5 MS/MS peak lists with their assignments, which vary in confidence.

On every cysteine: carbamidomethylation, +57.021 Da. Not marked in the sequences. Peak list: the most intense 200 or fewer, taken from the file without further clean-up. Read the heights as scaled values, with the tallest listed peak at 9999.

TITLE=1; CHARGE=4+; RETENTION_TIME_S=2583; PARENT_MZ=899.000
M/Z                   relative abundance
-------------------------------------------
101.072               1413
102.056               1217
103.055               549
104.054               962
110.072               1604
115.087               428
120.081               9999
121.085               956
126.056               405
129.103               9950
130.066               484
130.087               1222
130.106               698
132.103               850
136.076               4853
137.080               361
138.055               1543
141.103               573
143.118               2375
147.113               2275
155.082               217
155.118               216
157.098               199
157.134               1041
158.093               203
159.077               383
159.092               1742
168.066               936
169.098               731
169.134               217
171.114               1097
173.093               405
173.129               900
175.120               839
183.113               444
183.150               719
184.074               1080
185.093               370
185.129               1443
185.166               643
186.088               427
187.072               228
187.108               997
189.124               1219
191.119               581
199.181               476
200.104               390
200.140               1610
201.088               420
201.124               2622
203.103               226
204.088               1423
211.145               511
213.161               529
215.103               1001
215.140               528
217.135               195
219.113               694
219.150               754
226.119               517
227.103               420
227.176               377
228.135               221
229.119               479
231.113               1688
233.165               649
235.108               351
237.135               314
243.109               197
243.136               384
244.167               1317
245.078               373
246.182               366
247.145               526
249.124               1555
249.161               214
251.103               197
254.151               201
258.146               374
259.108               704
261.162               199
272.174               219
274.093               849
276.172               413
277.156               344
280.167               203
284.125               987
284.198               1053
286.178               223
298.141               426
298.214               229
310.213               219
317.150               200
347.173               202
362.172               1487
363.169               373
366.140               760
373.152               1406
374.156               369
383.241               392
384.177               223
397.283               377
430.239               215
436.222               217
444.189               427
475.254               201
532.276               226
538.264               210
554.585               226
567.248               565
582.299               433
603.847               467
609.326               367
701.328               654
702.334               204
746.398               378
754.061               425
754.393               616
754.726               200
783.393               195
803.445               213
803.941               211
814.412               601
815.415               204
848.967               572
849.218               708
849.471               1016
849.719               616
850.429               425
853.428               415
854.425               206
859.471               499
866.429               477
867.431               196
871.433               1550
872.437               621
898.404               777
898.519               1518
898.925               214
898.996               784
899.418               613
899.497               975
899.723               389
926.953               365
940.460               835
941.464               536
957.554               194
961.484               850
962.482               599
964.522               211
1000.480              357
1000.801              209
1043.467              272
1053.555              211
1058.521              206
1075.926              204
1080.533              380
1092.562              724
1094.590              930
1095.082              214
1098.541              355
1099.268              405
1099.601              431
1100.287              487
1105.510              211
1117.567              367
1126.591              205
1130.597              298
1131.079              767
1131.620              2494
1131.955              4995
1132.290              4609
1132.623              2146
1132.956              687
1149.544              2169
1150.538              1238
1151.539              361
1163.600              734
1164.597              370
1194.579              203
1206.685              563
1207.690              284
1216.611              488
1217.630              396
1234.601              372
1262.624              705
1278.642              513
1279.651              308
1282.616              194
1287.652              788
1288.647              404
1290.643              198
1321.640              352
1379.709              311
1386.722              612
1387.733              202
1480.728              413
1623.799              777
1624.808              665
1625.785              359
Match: AKPALEDLRQGLLPVLESFKVSFLSALEEYTK picked at isotope +1 - uncertain; else AKPALEDLRQ(deam)GLLPVLESFKVSFLSALEEYTK - outside chance
The 1 Da shift has two readings: isotope or deamidation.
Observed mass: 3591.971 Da (M+1 peak)
Annotated peaks under the best match:
* 101.072 = immonium Q
* 102.056 = immonium E
* 120.081 = immonium F
* 121.085 = immonium F+i
* 129.103 = y1-H2O
* 130.087 = y1-NH3
* 130.106 = y1-H2O+i
* 136.076 = immonium Y
* 137.080 = immonium Y+i
* 147.113 = y1
* 183.113 = b2-NH3
* 200.140 = b2
* 280.167 = b3-NH3
* 284.198 = internal-GLL
* 310.213 = internal-LPV
* 848.967 = y30⁴⁺
* 849.218 = y30⁴⁺+i
* 849.471 = y30⁴⁺+2i
* 849.719 = y30⁴⁺+3i
* 853.428 = y7
* 854.425 = y7+i
* 940.460 = y8
* 941.464 = y8+i
* 1053.555 = y9
* 1099.268 = y29³⁺
* 1099.601 = y29³⁺+i
* 1131.620 = y30³⁺
* 1131.955 = y30³⁺+i
* 1132.290 = y30³⁺+2i
* 1132.623 = y30³⁺+3i
* 1287.652 = y11
* 1288.647 = y11+i
* 1386.722 = y12
* 1387.733 = y12+i

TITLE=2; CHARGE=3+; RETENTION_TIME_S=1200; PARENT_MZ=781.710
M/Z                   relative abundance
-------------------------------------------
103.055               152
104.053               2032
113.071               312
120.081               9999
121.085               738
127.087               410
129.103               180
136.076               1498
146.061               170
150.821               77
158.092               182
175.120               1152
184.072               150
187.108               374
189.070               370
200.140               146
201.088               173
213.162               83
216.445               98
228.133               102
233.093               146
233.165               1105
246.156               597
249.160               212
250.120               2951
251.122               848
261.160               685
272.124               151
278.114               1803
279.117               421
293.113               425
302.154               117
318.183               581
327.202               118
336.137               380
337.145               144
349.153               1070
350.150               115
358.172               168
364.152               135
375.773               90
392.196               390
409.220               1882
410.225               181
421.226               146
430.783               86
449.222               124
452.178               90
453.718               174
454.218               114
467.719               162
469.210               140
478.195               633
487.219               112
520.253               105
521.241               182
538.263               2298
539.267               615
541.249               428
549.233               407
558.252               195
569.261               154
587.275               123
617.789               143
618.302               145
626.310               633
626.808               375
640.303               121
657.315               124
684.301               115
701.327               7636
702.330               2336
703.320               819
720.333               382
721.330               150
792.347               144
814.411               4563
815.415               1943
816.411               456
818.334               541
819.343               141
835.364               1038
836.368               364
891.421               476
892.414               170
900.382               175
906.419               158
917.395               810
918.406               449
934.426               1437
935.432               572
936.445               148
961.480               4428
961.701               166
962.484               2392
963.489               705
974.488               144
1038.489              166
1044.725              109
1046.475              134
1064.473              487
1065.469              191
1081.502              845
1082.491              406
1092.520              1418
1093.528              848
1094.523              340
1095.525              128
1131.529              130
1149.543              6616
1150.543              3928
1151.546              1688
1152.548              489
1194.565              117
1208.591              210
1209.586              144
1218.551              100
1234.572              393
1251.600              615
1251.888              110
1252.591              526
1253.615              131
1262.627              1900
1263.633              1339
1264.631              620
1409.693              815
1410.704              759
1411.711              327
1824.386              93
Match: NYAEAK(carb)DVFLGMFLYEYAR - secure
From protein: Albumin (ALB, P02768)
Residues: 342-360
Observed mass: 2342.108 Da
Annotated peaks:
* 104.053 = immonium M
* 120.081 = immonium F
* 121.085 = immonium F+i
* 136.076 = immonium Y
* 158.092 = y1-NH3
* 175.120 = y1
* 189.070 = internal-GM
* 201.088 = internal-AE
* 233.165 = internal-FL-CO
* 246.156 = y2
* 250.120 = a2
* 251.122 = internal-MF-CO
* 261.160 = internal-FL
* 272.124 = internal-AEA
* 278.114 = b2
* 279.117 = internal-MF
* 293.113 = internal-YE
* 302.154 = internal-LGM
* 318.183 = internal-FLG
* 336.137 = internal-GMF
* 349.153 = b3
* 358.172 = internal-AK(carb)D
* 364.152 = internal-YAE
* 392.196 = y3-NH3
* 409.220 = y3
* 410.225 = y3+i
* 449.222 = internal-FLGM
* 467.719 = b8²⁺
* 478.195 = b4
* 487.219 = internal-EAK(carb)D
* 520.253 = y4-H2O
* 521.241 = y4-NH3
* 538.263 = y4
* 539.267 = y4+i
* 541.249 = b9²⁺
* 549.233 = b5
* 569.261 = internal-LYEY
* 617.789 = b11-NH3²⁺
* 626.310 = b11²⁺
* 626.808 = b11²⁺+i
* 684.301 = y5-NH3
* 701.327 = y5
* 702.330 = y5+i
* 720.333 = b6
* 721.330 = b6+i
* 814.411 = y6
* 815.415 = y6+i
* 816.411 = y6+2i
* 818.334 = b7-NH3
* 819.343 = b7-NH3+i
* 835.364 = b7
* 836.368 = b7+i
* 917.395 = b8-NH3
* 918.406 = b8-NH3+i
* 934.426 = b8
* 935.432 = b8+i
* 961.480 = y7
* 962.484 = y7+i
* 963.489 = y7+2i
* 1064.473 = b9-NH3
* 1065.469 = b9-NH3+i
* 1081.502 = b9
* 1092.520 = y8
* 1093.528 = y8+i
* 1094.523 = y8+2i
* 1095.525 = y8+3i
* 1131.529 = y9-H2O
* 1149.543 = y9
* 1150.543 = y9+i
* 1151.546 = y9+2i
* 1152.548 = y9+3i
* 1234.572 = b11-NH3
* 1251.600 = b11
* 1262.627 = y10
* 1263.633 = y10+i
* 1264.631 = y10+2i
* 1409.693 = y11
* 1410.704 = y11+i
* 1411.711 = y11+2i

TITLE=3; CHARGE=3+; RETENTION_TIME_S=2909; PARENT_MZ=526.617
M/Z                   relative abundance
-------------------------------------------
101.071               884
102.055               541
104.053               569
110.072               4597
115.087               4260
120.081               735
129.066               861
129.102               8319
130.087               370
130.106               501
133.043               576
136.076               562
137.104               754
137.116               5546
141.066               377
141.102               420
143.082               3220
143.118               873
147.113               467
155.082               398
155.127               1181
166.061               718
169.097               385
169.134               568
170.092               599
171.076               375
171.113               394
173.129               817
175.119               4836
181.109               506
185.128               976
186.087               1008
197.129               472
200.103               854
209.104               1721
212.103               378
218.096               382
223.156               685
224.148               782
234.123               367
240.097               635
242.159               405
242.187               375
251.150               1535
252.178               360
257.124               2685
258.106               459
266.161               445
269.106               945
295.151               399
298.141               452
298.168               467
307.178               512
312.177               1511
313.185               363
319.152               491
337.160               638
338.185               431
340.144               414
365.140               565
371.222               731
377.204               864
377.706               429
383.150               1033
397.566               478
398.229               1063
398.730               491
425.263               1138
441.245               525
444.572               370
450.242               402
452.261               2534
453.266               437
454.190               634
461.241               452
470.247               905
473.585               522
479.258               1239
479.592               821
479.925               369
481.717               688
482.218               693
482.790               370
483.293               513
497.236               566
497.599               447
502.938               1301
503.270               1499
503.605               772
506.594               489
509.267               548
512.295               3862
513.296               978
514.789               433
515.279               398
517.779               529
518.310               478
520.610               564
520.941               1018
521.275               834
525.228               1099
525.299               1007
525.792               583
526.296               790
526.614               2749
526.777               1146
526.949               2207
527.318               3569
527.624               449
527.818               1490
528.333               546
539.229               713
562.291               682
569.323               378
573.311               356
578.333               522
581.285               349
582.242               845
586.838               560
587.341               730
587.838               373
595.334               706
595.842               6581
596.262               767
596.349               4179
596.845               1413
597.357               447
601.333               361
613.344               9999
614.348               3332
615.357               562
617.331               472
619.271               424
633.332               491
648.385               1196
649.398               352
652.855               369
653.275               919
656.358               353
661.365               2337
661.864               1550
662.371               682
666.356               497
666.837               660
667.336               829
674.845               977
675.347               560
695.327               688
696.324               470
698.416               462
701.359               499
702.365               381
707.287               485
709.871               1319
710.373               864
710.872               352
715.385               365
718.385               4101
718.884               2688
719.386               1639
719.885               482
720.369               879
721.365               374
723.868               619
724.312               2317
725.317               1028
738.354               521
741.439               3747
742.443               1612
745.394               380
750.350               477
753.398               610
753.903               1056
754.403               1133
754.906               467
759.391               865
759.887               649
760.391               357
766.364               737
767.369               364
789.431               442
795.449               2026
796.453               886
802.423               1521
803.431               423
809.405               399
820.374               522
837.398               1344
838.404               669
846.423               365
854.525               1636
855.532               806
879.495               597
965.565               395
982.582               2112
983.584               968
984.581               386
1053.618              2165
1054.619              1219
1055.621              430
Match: AANMHAQIKTSLHR - secure
From protein: Growth/differentiation factor 15 (GDF15, Q99988)
Residues: 250-263
Observed mass: 1576.829 Da
Annotated peaks:
* 101.071 = immonium Q
* 104.053 = immonium M
* 110.072 = immonium H
* 115.087 = a2
* 143.082 = b2
* 175.119 = y1
* 181.109 = internal-HA-CO
* 186.087 = internal-AN
* 200.103 = internal-AQ
* 209.104 = internal-HA
* 223.156 = internal-LH-CO
* 240.097 = b3-NH3
* 242.187 = internal-IK
* 251.150 = internal-LH
* 257.124 = b3
* 269.106 = internal-MH
* 295.151 = y2-NH3
* 298.168 = y5-H2O²⁺
* 307.178 = y5²⁺
* 312.177 = y2
* 313.185 = internal-AQI
* 337.160 = internal-HAQ
* 338.185 = internal-SLH
* 340.144 = internal-MHA
* 371.222 = y6²⁺
* 383.150 = internal-NMH
* 425.263 = y3
* 441.245 = y11³⁺
* 454.190 = internal-ANMH
* 479.258 = y12³⁺
* 479.592 = y12³⁺+i
* 479.925 = y12³⁺+2i
* 482.790 = y8-H2O²⁺
* 502.938 = y13³⁺
* 503.270 = y13³⁺+i
* 503.605 = y13³⁺+2i
* 512.295 = y4
* 513.296 = y4+i
* 518.310 = y9-H2O²⁺
* 520.610 = precursor-H2O³⁺
* 520.941 = precursor-NH3³⁺
* 521.275 = precursor-NH3³⁺+i
* 526.614 = precursor³⁺
* 526.949 = precursor³⁺+i
* 586.838 = y10-H2O²⁺
* 587.341 = y10-H2O²⁺+i
* 587.838 = y10-H2O²⁺+2i
* 595.334 = y5-H2O
* 595.842 = y10²⁺
* 596.262 = b6
* 596.349 = y10²⁺+i
* 613.344 = y5
* 614.348 = y5+i
* 652.855 = y11-NH3²⁺
* 661.365 = y11²⁺
* 661.864 = y11²⁺+i
* 662.371 = y11²⁺+2i
* 707.287 = b7-NH3
* 709.871 = y12-NH3²⁺
* 710.373 = y12-NH3²⁺+i
* 710.872 = y12-NH3²⁺+2i
* 718.385 = y12²⁺
* 718.884 = y12²⁺+i
* 719.386 = y12²⁺+2i
* 719.885 = y12²⁺+3i
* 741.439 = y6
* 742.443 = y6+i
* 745.394 = y13-NH3²⁺
* 753.903 = y13²⁺
* 754.403 = y13²⁺+i
* 754.906 = y13²⁺+2i
* 809.405 = a8
* 820.374 = b8-NH3
* 837.398 = b8
* 838.404 = b8+i
* 854.525 = y7
* 855.532 = y7+i
* 982.582 = y8
* 983.584 = y8+i
* 984.581 = y8+2i
* 1053.618 = y9
* 1054.619 = y9+i
* 1055.621 = y9+2i

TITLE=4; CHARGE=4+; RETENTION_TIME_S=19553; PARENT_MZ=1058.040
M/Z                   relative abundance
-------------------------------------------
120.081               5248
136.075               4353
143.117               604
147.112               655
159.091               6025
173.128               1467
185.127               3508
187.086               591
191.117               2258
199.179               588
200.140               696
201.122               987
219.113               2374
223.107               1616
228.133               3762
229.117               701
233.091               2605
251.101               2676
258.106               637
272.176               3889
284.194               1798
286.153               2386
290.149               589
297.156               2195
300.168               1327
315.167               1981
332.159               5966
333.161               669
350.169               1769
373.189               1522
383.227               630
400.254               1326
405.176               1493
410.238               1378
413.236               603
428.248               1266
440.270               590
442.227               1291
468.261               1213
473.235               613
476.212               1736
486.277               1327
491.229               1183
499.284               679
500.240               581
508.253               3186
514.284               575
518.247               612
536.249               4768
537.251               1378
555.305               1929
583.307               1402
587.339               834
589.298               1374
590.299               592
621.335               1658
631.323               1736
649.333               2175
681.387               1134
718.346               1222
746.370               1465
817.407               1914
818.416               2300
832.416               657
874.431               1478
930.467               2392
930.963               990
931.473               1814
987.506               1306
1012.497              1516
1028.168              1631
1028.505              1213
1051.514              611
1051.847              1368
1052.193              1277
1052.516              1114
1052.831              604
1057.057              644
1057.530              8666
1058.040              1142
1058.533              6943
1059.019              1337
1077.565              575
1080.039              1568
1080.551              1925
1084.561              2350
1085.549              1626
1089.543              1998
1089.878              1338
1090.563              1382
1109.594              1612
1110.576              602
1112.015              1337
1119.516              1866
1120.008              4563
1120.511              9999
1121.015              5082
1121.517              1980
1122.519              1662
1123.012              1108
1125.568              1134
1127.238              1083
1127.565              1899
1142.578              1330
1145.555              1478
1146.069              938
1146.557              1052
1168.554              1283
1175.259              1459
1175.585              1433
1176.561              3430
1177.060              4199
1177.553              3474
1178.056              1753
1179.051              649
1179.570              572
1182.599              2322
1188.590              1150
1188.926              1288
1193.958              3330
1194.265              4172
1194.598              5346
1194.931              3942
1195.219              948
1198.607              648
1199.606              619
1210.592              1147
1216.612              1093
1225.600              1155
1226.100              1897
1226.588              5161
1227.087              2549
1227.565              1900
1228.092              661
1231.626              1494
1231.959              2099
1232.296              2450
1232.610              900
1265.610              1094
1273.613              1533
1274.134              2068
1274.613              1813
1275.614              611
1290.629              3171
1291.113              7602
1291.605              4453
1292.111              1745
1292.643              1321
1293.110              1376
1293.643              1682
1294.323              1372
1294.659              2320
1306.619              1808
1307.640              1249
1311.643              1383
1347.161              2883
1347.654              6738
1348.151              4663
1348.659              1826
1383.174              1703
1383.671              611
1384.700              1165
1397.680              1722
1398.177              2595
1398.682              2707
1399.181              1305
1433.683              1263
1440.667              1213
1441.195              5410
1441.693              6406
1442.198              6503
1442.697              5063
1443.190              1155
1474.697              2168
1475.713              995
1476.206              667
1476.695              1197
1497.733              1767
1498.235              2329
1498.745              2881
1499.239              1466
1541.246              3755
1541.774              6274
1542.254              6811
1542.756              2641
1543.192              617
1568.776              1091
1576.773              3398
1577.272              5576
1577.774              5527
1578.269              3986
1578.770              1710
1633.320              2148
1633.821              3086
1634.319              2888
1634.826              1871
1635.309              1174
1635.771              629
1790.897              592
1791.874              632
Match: YSVWIGGSILASLSTFQQMWISKQEYDESGPSIVHRK picked at isotope +1 - probable
Observed mass: 4228.131 Da (M+1 peak)
Annotated peaks:
* 120.081 = immonium F
* 136.075 = immonium Y
* 147.112 = y1
* 159.091 = immonium W
* 223.107 = a2
* 228.133 = internal-IGG
* 233.091 = b2-H2O
* 251.101 = b2
* 315.167 = internal-IGGS
* 332.159 = b3-H2O
* 333.161 = b3-H2O+i
* 350.169 = b3
* 410.238 = y7-NH3²⁺
* 440.270 = y3
* 473.235 = internal-SKQE
* 508.253 = a4
* 518.247 = b4-H2O
* 536.249 = b4
* 537.251 = b4+i
* 555.305 = y10²⁺
* 621.335 = a5
* 631.323 = b5-H2O
* 649.333 = b5
* 930.467 = y16²⁺
* 930.963 = y16²⁺+i
* 931.473 = y16²⁺+2i
* 1051.514 = y27³⁺
* 1051.847 = y27³⁺+i
* 1080.039 = y18²⁺
* 1109.594 = y10
* 1145.555 = y19²⁺
* 1193.958 = y32³⁺
* 1216.612 = b12-H2O
* 1231.626 = y33³⁺
* 1231.959 = y33³⁺+i
* 1232.296 = y33³⁺+2i
* 1273.613 = y21²⁺
* 1292.643 = b23²⁺
* 1293.643 = y34³⁺
* 1347.161 = y22²⁺
* 1347.654 = y22²⁺+i
* 1348.151 = y22²⁺+2i
* 1348.659 = y22²⁺+3i
* 1397.680 = y23²⁺
* 1398.177 = y23²⁺+i
* 1398.682 = y23²⁺+2i
* 1399.181 = y23²⁺+3i
* 1441.195 = y24²⁺
* 1441.693 = y24²⁺+i
* 1442.198 = y24²⁺+2i
* 1442.697 = y24²⁺+3i
* 1497.733 = y25²⁺
* 1498.235 = y25²⁺+i
* 1498.745 = y25²⁺+2i
* 1499.239 = y25²⁺+3i
* 1541.246 = y26²⁺
* 1576.773 = y27²⁺
* 1577.272 = y27²⁺+i
* 1577.774 = y27²⁺+2i
* 1578.269 = y27²⁺+3i
* 1633.320 = y28²⁺
* 1633.821 = y28²⁺+i
* 1634.319 = y28²⁺+2i
* 1634.826 = y28²⁺+3i

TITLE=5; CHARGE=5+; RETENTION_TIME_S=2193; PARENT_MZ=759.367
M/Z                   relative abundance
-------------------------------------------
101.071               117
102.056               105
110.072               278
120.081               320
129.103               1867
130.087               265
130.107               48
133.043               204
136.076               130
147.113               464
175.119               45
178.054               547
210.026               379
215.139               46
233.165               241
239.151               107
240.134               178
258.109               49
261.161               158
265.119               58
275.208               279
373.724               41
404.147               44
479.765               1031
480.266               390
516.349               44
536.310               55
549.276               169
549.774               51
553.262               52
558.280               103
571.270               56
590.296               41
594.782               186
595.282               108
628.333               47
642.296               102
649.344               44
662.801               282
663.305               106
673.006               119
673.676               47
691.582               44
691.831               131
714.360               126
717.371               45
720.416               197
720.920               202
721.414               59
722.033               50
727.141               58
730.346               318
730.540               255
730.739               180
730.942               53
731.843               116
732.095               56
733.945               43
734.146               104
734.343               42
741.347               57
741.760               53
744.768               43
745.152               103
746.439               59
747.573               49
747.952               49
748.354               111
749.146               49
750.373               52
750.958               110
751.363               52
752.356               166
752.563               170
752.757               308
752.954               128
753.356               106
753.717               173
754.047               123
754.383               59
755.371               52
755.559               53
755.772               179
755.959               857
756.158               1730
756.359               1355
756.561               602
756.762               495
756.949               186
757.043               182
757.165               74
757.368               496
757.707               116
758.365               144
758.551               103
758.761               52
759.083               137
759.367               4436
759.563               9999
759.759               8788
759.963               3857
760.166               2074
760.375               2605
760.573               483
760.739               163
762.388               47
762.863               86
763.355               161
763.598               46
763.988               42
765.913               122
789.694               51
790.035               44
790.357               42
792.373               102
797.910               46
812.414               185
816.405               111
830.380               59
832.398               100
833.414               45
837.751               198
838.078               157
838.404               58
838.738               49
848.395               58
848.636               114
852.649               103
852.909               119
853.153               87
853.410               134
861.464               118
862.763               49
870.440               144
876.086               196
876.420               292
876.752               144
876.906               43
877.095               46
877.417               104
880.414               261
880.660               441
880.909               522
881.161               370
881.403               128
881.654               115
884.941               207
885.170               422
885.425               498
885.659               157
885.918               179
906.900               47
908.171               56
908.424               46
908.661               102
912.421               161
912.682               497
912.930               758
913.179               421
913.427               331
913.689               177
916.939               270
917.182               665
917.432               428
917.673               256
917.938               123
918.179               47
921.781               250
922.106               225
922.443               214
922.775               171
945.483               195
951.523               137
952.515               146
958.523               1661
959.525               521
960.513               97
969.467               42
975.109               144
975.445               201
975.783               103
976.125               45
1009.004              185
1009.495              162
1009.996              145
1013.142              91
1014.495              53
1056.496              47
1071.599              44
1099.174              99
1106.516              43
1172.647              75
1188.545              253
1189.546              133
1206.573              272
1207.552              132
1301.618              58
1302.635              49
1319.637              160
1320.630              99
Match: KQELEEICHDLEARVEEEEERCQHLQAEKK - uncertain
Observed mass: 3791.799 Da
Annotated peaks:
* 101.071 = immonium Q
* 102.056 = immonium E
* 110.072 = immonium H
* 120.081 = b2-H2O²⁺
* 129.103 = y1-H2O
* 130.087 = y1-NH3
* 130.107 = y1-H2O+i
* 133.043 = immonium C(cam)
* 147.113 = y1
* 239.151 = b2-H2O
* 240.134 = b2-NH3
* 275.208 = y2
* 628.333 = b5
* 649.344 = y10²⁺
* 755.772 = precursor-H2O⁵⁺
* 755.959 = precursor-NH3⁵⁺
* 756.158 = precursor-NH3⁵⁺+i
* 756.359 = precursor-NH3⁵⁺+2i
* 756.561 = precursor-NH3⁵⁺+3i
* 757.043 = y18³⁺
* 759.367 = precursor⁵⁺
* 759.563 = precursor⁵⁺+i
* 759.759 = precursor⁵⁺+2i
* 759.963 = precursor⁵⁺+3i
* 762.863 = b12²⁺
* 789.694 = b19³⁺
* 790.035 = b19³⁺+i
* 837.751 = y20³⁺
* 838.078 = y20³⁺+i
* 870.440 = b7
* 876.086 = y21³⁺
* 876.420 = y21³⁺+i
* 876.752 = y21³⁺+2i
* 916.939 = b15-H2O²⁺
* 917.432 = b15-NH3²⁺
* 917.938 = b15-NH3²⁺+i
* 921.781 = y22³⁺
* 975.109 = y23³⁺
* 975.445 = y23³⁺+i
* 975.783 = y23³⁺+2i
* 976.125 = y23³⁺+3i

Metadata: Organism(s): Homo sapiens. Peptides were generated by digestion with trypsin. Peptide fragmentation: HCD.